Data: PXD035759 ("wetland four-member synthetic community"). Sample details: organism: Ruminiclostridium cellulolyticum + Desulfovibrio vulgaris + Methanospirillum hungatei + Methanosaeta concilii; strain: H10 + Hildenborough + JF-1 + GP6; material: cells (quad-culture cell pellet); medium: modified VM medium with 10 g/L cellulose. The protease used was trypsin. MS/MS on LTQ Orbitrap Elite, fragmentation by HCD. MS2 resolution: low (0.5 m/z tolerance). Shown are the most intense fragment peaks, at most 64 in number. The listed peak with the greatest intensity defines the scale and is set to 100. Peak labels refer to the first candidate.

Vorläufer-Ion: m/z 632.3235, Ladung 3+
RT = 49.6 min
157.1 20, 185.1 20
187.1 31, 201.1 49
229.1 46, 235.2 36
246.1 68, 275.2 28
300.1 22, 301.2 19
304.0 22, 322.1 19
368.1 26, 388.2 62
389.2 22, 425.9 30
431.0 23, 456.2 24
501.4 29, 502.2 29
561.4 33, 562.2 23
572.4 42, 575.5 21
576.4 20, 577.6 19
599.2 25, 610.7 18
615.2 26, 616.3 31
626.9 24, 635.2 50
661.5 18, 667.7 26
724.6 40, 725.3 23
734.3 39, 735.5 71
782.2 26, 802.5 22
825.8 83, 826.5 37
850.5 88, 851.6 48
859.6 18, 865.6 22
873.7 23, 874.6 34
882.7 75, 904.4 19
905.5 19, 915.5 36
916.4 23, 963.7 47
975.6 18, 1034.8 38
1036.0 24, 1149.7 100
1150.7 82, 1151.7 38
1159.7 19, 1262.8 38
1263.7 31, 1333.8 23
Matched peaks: 275.2 -> y2 +KK | 501.4 -> y4 +LL | 572.4 -> y5 +A | 735.5 -> y6 +Y | 850.5 -> y7 +D | 425.9 -> y7^2 | 963.7 -> y8 +I | 322.1 -> y8^3 | 1034.8 -> y9 +A | 1149.7 -> y10 +D | 575.5 -> y10^2 | 1262.8 -> y11 +I | 1333.8 -> y12 +A | 667.7 -> y12^2 | 724.6 -> y13^2 +N | 782.2 -> y14^2 +D | 825.8 -> y15^2 +S | 882.7 -> y16^2 +N | 246.1 -> b2 +MN | 873.7 -> y16-H2O^2 | 229.1 -> b2-NH3 | 615.2 -> b6-H2O | 616.3 -> b6-NH3 | 851.6 -> y7 M+1 | 1150.7 -> y10 M+1 | 1263.7 -> y11 M+1
Match: MNSDNAIDAIDYALLKK
Chance of being right: 99%
Close rivals: none in contention
Matched intensity: 54%
Cleavages seen: 14 of 16
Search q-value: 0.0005
Taxon: Ruminiclostridium cellulolyticum
Cleavage: one end was not made by the enzyme
Residues whose order the peaks leave open: none